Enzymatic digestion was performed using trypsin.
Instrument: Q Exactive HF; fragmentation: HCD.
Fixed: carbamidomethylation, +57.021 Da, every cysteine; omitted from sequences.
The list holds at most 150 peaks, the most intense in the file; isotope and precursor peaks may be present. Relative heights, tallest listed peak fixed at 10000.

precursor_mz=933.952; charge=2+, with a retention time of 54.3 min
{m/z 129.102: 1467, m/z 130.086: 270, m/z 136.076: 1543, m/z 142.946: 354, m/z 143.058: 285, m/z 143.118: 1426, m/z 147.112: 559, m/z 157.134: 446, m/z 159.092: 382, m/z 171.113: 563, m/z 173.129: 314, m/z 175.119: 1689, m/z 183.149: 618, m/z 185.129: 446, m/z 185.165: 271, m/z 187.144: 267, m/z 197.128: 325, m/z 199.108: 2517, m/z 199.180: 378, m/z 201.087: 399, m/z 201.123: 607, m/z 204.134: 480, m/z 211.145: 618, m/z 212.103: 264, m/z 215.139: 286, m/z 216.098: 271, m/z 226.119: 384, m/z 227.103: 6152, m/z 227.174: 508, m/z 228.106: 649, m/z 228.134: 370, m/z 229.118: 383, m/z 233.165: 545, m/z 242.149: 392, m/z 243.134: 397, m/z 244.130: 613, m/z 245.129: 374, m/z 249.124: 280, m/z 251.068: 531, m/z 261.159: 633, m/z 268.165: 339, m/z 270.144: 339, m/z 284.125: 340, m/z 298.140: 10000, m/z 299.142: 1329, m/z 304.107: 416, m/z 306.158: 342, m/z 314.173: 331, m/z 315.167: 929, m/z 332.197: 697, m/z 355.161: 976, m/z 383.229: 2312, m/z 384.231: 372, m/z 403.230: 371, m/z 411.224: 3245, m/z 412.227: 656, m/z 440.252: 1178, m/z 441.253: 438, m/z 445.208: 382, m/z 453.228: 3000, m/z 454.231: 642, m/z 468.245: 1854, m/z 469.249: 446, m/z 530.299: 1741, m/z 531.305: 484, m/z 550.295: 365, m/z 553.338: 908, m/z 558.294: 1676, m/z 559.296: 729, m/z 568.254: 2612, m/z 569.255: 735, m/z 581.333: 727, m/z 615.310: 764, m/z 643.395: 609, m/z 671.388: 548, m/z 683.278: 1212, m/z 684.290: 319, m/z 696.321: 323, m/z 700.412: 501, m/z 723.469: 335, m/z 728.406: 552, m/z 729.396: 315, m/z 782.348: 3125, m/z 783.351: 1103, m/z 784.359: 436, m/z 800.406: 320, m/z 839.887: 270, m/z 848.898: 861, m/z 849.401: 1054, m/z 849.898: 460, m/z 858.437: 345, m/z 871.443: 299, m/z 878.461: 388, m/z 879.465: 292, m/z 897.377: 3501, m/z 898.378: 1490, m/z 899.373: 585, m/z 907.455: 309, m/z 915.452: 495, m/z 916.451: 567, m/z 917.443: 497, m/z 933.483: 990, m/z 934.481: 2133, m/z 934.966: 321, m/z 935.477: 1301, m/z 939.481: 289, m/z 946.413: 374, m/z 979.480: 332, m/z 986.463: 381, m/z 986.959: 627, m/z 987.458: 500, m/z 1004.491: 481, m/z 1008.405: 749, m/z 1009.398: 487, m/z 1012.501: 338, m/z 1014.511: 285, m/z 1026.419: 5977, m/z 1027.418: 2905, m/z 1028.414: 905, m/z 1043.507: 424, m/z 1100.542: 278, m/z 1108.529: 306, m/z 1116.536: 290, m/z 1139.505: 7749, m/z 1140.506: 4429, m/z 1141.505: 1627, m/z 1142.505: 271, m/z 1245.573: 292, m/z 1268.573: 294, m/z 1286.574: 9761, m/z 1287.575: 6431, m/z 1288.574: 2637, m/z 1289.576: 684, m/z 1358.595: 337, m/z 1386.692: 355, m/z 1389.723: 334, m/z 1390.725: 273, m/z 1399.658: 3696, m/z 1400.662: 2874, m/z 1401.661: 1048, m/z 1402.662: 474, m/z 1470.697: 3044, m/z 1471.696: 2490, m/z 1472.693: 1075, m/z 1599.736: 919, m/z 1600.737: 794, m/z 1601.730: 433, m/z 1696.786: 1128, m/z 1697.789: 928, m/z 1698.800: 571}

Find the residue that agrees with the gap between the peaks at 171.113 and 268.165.
Gap: 97.052 | Match: proline (P) | Residue mass: 97.053

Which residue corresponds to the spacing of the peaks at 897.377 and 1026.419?
Here the gap is 129.042, a match for glutamate (E) with its residue mass of 129.043.

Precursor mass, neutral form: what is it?
1865.889 Da, which is the difference m/z − 1.00728 multiplied by 2.

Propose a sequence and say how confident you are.
#1 GIPEALFLEDVDDFMR: 0.99

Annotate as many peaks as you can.
y1 +R = 175.119 | y2 +M = 306.158 | y3 +F = 453.228 | y4 +D = 568.254 | y5 +D = 683.278 | y6 +V = 782.348 | y7 +D = 897.377 | y8 +E = 1026.419 | y9 +L = 1139.505 | y10 +F = 1286.574 | y11 +L = 1399.658 | y12 +A = 1470.697 | y13 +E = 1599.736 | y14 +P = 1696.786 | y14^2+ = 848.898 | b2 +GI = 171.113 | b3 +P = 268.165 | b5 +EA = 468.245 | b6 +L = 581.333 | y8-H2O = 1008.405 | y10-H2O = 1268.573 | y14-H2O^2+ = 839.887 | a2 = 143.118 | a5 = 440.252 | a6 = 553.338 | internal AL-CO = 157.134 | internal IP-CO = 183.149 | internal AL = 185.129 | internal PE-CO = 199.108 | internal EA = 201.087 | internal IP = 211.145 | internal LE-CO = 215.139 | internal PE = 227.103 | internal LF-CO = 233.165 | internal LE = 243.134 | internal LF = 261.159 | internal PEA = 298.140 | internal EAL = 314.173 | internal ALF = 332.197 | internal IPEA = 411.224 | internal PEALF = 558.294 | internal PE isotope = 228.106 | internal PEA isotope = 299.142 | internal IPEA isotope = 412.227 | a5 isotope = 441.253 | y3 isotope = 454.231 | b5 isotope = 469.249 | internal PEALF isotope = 559.296 | y4 isotope = 569.255 | y6 isotope = 783.351 | y6 2nd isotope = 784.359 | y14^2+ isotope = 849.401 | y14^2+ 2nd isotope = 849.898 | y7 isotope = 898.378 | y8 isotope = 1027.418 | y8 2nd isotope = 1028.414 | y9 isotope = 1140.506 | y9 2nd isotope = 1141.505 | y9 3rd isotope = 1142.505 | y10 isotope = 1287.575 | y10 2nd isotope = 1288.574 | y10 3rd isotope = 1289.576 | y11 isotope = 1400.662 | y11 2nd isotope = 1401.661 | y11 3rd isotope = 1402.662 | y12 isotope = 1471.696 | y12 2nd isotope = 1472.693 | y13 isotope = 1600.737 | y13 2nd isotope = 1601.730 | y14 isotope = 1697.789 | y14 2nd isotope = 1698.800